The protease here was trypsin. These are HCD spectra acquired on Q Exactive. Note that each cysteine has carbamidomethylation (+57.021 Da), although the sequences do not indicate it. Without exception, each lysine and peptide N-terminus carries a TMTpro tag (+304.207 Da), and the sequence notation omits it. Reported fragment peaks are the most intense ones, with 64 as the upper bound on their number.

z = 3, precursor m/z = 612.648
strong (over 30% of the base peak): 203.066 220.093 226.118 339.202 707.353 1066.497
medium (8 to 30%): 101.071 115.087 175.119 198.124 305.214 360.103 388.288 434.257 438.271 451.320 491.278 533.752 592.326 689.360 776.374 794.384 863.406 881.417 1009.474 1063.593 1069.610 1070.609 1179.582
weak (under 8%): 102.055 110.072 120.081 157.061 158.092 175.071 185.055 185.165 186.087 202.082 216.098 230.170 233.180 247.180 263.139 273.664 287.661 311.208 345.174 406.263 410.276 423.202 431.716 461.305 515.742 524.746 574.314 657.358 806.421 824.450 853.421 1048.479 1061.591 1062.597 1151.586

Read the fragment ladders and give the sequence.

At charge 3+, a precursor m/z of 612.648 gives a neutral mass of 1834.922 Da.

b series, N-terminal residue first, counted from a proton (1.007):
b1 434.257: +433.250 = E with the terminal +304.21
b2 491.278: +57.021 = G
b3 592.326: +101.048 = T
b4 707.353: +115.027 = D
b5 794.384: +87.031 = S
b6 881.417: +87.033 = S
b7 1009.474: +128.057 = Q
b8 1066.497: +57.023 = G
b9 1179.582: +113.085 = L/I
Last b ion to MH+ minus water: 638.34 = an unassigned stretch

That gives EGTDSSQGL[gap 638.34]; these steps do not settle the rest. L = Leu or Ile.

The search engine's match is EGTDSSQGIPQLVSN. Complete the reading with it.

638.34 = PQLVSN (calculated 638.339)
Whole peptide: calculated 1834.923 Da, measured 1834.922.

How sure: near certain
Peak identities: 220.093: y2, 657.358: y6, 434.257: b1, 491.278: b2, 592.326: b3, 707.353: b4, 794.384: b5, 881.417: b6, 1009.474: b7, 1066.497: b8, 1179.582: b9, 202.082: y2-18, 203.066: y2-17, 574.314: b3-18, 776.374: b5-18, 863.406: b6-18, 1048.479: b8-18, 406.263: a1, 853.421: a6, 1151.586: a9, 339.202: IPQ internal, 438.271: PQLV internal, 101.071: imm Q, 102.055: imm E, 305.214: tag ion